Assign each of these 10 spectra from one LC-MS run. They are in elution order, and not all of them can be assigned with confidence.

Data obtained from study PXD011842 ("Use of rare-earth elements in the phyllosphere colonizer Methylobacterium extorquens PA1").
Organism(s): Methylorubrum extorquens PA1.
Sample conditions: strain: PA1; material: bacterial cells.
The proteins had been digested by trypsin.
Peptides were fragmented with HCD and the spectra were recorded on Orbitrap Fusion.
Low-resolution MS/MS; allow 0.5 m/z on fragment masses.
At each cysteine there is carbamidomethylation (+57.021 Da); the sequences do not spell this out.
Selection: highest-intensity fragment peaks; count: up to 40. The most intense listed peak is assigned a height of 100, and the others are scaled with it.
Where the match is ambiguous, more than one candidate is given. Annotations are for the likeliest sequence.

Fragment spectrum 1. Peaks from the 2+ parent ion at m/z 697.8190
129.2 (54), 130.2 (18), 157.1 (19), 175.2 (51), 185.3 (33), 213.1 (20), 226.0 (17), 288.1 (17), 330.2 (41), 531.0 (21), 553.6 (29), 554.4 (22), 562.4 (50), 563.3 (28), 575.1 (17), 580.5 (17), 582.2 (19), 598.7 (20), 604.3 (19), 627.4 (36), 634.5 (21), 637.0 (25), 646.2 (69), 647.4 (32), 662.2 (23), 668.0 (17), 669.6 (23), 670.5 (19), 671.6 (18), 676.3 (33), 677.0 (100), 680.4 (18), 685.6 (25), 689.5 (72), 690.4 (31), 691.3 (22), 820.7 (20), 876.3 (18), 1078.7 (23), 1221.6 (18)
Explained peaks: 175.2 (y1 +R); 575.1 (y4 +ERD); 562.4 (y8++); 157.1 (b1 +[Carbamyl]-I); 1221.6 (y9-NH3); 129.2 (a1)
Assignment: [Carbamyl]-IDQYQEERDR
Certainty: probable
Mods: carbamylation on the N-terminus
Neutral mass: 1393.623 Da

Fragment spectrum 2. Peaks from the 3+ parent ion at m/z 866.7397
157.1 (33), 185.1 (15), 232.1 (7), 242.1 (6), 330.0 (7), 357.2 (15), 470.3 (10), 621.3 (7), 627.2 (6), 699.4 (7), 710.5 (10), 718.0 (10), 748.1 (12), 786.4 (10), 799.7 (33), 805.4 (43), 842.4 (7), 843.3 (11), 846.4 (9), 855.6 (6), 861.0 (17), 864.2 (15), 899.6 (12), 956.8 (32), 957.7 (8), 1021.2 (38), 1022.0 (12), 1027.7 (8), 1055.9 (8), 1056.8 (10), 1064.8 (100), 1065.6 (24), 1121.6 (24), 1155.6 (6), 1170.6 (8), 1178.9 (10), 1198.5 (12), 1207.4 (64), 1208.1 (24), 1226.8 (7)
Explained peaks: 232.1 (y2 +GR); 699.4 (y6); 1027.7 (y9 +EAQ); 1155.6 (y10 +K); 1226.8 (y11 +A); 718.0 (y13++ +HA); 799.7 (y14++ +Y); 864.2 (y15++ +E); 899.6 (y16++ +A); 956.8 (y17++ +N); 1021.2 (y18++ +E); 1064.8 (y19++ +S); 1178.9 (y21++ +DL); 1207.4 (y22++ +G); 805.4 (y22+++); 185.1 (b2 +AL); 242.1 (b3 +G); 357.2 (b4 +D); 470.3 (b5 +L); 157.1 (a2 or y1-H2O); 1055.9 (y19-H2O++ or y19-NH3++); 1198.5 (y22-NH3++ or y22-H2O++)
Assignment: ALGDLSENAEYHAAKEAQSHNEGR isolated at M+1
Certainty: favoured
Other possibilities: ALGDLSEN[Deamidated]AEYHAAKEAQSHNEGR - outside chance
Neutral mass: 2597.197 Da (M+1 peak)

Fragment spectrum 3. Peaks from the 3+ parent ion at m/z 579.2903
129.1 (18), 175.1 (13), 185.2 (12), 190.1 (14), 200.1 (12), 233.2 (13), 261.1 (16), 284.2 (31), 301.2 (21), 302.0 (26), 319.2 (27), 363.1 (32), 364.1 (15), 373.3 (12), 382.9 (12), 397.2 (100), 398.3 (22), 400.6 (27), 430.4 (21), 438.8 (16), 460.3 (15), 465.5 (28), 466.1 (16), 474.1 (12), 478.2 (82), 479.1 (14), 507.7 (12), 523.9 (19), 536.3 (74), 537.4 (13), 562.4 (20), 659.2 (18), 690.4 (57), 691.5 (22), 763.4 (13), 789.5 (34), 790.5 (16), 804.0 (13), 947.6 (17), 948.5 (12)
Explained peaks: 175.1 (y1 +R); 363.1 (y3 +ST); 478.2 (y4 +N[Deamidated]); 690.4 (y6 +LV); 789.5 (y7 +V); 373.3 (b7++); 438.8 (b8++ +M); 947.6 (b9 +A); 474.1 (b9++); 523.9 (b10++ +V); 460.3 (b4-NH3 or y4-H2O); 479.1 (y4 M+1); 691.5 (y6 M+1); 790.5 (y7 M+1); 948.5 (b9 M+1)
Assignment: NQHPPGNMAVLVN[Deamidated]STR
Certainty: probable
Mods: deamidation on N13
Neutral mass: 1734.849 Da

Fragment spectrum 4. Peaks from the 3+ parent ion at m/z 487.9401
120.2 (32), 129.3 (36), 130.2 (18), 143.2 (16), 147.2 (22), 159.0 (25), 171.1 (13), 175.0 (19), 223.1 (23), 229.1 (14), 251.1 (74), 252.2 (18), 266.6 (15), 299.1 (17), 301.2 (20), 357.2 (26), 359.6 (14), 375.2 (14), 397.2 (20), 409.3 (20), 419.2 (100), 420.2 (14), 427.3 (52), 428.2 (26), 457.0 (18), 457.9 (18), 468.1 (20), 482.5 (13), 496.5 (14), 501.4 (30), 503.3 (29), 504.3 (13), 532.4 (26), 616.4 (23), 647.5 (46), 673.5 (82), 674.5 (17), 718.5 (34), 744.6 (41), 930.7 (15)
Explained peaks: 147.2 (y1 +K); 375.2 (y3 +EV); 503.3 (y4 +Q); 616.4 (y5 +I); 673.5 (y6 +G); 744.6 (y7 +A); 930.7 (y9 +N[Deamidated]A); 251.1 (b2 +HL); 419.2 (b4 +PA); 532.4 (b5 +I); 647.5 (b6 +N[Deamidated]); 718.5 (b7 +A); 223.1 (a2); 420.2 (b4 M+1); 504.3 (y4 M+1); 674.5 (y6 M+1)
Assignment: HLPAIN[Deamidated]AAGIQEVK
Certainty: secure
Mods: deamidation on N6
Neutral mass: 1460.798 Da

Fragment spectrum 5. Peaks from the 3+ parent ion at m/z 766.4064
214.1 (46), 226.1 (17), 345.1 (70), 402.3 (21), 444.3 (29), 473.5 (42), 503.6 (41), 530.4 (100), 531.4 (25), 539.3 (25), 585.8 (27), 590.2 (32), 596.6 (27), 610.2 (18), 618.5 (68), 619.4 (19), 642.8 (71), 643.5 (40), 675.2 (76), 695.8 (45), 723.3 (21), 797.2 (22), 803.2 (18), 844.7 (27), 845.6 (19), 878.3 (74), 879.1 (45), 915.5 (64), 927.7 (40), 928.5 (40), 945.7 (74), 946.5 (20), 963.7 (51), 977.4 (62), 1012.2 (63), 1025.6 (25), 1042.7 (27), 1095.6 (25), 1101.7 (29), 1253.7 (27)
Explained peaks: 402.3 (y3 +VRK); 473.5 (y4 +A); 530.4 (y5 +G); 844.7 (y8 +SNI); 945.7 (y9 +T); 1101.7 (y11 +GV); 878.3 (y17++); 585.8 (y17+++); 927.7 (y18++ +V); 977.4 (y19++ +V); 1042.7 (y20++ +M); 695.8 (y20+++); 214.1 (b2 +[Carbamyl]-AV); 345.1 (b3 +M); 444.3 (b4 +V); 1095.6 (b10); 1253.7 (b12 +TG); 531.4 (y5 M+1); 946.5 (y9 M+1)
Assignment: [Carbamyl]-AVMVVHNETATGVTSNIGAVRK
Certainty: probable
Mods: carbamylation on the N-terminus
Neutral mass: 2296.197 Da

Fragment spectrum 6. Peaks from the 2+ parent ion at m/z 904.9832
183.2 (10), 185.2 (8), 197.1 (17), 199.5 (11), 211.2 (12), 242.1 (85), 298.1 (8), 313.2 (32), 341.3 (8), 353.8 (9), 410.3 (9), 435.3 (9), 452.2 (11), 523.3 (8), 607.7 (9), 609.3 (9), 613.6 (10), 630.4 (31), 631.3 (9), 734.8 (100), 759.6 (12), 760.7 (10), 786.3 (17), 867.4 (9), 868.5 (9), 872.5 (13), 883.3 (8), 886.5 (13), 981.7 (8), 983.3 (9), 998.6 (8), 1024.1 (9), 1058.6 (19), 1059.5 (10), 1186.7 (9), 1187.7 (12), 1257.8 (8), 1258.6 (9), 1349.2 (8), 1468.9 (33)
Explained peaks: 630.4 (y6); 759.6 (y7 +E); 872.5 (y8 +L); 1058.6 (y10 +GE); 1186.7 (y11 +Q); 734.8 (y14++ +PLA); 242.1 (b3 +AAV); 341.3 (b4 +V); 313.2 (a4); 410.3 (a5); 523.3 (a6); 631.3 (y6 M+1); 1059.5 (y10 M+1)
Assignment: AAVVPLAQGELEPASAER isolated at M+1
Certainty: secure
Mods: none
Neutral mass: 1807.952 Da (M+1 peak)

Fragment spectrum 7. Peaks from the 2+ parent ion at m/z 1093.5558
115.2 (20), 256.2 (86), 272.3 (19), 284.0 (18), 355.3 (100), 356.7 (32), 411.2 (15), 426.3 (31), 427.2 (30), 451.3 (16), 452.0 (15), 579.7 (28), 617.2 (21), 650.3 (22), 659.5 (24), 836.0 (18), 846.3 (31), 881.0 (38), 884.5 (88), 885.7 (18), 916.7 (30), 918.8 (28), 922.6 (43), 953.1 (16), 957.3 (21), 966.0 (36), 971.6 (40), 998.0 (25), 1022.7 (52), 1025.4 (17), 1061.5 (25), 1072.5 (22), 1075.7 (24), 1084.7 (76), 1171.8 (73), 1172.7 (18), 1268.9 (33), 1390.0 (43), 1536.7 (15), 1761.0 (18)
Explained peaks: 451.3 (y3 +YLR); 971.6 (y8); 1171.8 (y10 +SL); 1761.0 (y16); 881.0 (y16++); 916.7 (y17++ +A); 966.0 (y18++ +V); 1022.7 (y19++ +I); 256.2 (b2 +[Carbamyl]-VI); 355.3 (b3 +V); 426.3 (b4 +A); 1536.7 (b15); 957.3 (y18-H2O++); 115.2 (a1); 650.3 (y5 or b7-H2O); 884.5 (y7 or b9); 1172.7 (y10 M+1)
Assignment: [Carbamyl]-VIVAGGQESMSLSPHAQYLR
Certainty: probable
Mods: carbamylation on the N-terminus
Neutral mass: 2185.097 Da

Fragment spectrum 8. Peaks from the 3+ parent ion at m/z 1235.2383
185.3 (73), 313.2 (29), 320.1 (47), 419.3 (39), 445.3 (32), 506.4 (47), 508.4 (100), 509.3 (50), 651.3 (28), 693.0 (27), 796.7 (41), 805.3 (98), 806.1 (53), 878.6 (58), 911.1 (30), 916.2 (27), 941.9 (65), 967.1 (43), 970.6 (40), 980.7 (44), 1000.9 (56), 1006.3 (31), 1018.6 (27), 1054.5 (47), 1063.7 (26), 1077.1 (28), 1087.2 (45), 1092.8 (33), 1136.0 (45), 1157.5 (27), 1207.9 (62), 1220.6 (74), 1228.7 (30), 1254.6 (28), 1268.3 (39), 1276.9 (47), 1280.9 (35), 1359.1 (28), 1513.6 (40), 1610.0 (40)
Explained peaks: 508.4 (y4); 970.6 (y8); 1610.0 (y14); 1228.7 (y24++); 1513.6 (y30++); 878.6 (b8); 185.3 (a2); 651.3 (a6)
Assignment: VIDGFM[Oxidation]AQTGDPTGTGSGGSELPDLNAEFN[Deamidated]AEPHVR
Certainty: uncertain
Neutral mass: 3702.693 Da

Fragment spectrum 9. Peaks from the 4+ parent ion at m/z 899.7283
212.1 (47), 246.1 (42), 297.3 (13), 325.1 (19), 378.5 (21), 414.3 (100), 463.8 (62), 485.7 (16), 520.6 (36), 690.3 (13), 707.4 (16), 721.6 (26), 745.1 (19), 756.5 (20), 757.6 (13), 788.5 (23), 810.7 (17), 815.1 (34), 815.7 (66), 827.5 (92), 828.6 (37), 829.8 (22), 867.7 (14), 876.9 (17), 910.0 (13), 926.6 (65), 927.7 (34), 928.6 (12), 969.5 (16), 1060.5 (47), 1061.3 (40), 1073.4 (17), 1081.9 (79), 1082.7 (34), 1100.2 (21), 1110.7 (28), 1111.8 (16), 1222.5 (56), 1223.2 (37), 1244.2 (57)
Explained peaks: none
Assignment: unassigned
Neutral mass: 3594.884 Da

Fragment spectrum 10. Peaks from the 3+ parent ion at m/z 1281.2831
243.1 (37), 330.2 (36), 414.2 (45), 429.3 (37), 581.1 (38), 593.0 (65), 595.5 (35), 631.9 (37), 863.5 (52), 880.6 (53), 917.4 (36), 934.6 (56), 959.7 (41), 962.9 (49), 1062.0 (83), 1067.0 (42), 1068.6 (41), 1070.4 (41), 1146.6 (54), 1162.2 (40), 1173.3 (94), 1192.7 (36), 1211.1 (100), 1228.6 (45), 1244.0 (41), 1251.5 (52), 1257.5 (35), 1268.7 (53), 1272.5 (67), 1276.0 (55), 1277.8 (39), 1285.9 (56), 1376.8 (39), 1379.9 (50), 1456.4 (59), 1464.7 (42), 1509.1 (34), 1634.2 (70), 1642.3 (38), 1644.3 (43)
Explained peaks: 863.5 (y7); 934.6 (y8 +A); 1192.7 (y21++); 1285.9 (y23++ +DA); 1244.0 (y33+++); 429.3 (b4); 1272.5 (b11)
Assignment: LVDTMIKDGLWDAFN[Deamidated]GYHMGQTAENVAQAFQLTR
Certainty: outside chance
Other possibilities: LVDTMIKDGLWDAFNGYHMGQTAEN[Deamidated]VAQAFQLTR - outside chance
Neutral mass: 3840.827 Da